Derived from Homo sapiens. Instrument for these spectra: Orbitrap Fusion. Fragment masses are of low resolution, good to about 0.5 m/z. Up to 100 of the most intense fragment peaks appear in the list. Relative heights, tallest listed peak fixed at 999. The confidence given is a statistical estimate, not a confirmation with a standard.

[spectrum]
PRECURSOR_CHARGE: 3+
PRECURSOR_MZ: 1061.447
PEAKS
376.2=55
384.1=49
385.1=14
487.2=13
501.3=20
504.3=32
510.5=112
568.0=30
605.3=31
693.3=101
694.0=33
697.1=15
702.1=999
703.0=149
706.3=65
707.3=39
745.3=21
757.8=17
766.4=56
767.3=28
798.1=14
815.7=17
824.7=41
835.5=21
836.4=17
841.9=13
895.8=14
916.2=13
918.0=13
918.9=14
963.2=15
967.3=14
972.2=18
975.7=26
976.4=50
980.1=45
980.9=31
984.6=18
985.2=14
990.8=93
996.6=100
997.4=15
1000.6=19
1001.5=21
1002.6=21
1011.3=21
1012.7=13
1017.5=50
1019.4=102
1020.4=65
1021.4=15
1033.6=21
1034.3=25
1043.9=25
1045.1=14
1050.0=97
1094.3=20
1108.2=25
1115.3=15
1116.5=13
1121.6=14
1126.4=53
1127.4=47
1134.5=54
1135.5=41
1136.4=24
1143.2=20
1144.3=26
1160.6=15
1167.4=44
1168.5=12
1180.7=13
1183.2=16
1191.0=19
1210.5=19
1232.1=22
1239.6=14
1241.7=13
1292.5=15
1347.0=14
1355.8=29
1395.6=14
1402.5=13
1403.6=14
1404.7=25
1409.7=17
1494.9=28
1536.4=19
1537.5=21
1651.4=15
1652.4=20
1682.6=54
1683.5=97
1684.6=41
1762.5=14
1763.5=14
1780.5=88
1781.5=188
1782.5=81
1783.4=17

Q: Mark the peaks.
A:
m/z 376.2: y1
m/z 504.3: y2
m/z 510.5: y7++
m/z 568.0: y8++
m/z 605.3: y3
m/z 702.1: y11++
m/z 706.3: y4
m/z 766.4: y12++
m/z 767.3: b4
m/z 835.5: y5
m/z 1001.5: y7-H2O
m/z 1019.4: y7
m/z 1020.4: y7 isotope
m/z 1033.6: b17-H3PO4++
m/z 1126.4: b7
m/z 1127.4: b7 isotope
m/z 1134.5: y8
m/z 1135.5: y8 isotope
m/z 1682.6: b13-H3PO4
m/z 1780.5: b13

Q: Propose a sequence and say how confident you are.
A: [+229.1629]-EQLS[+79.9663]ETEGS[+79.9663]GEDEPGNDPSETTQK[+229.1629] 90% or [+229.1629]-EQLSET[+79.9663]EGS[+79.9663]GEDEPGNDPSETTQK[+229.1629] 5%

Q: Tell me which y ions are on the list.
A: y1, y2, y3, y4, y5, y7, y8, y11 and y12.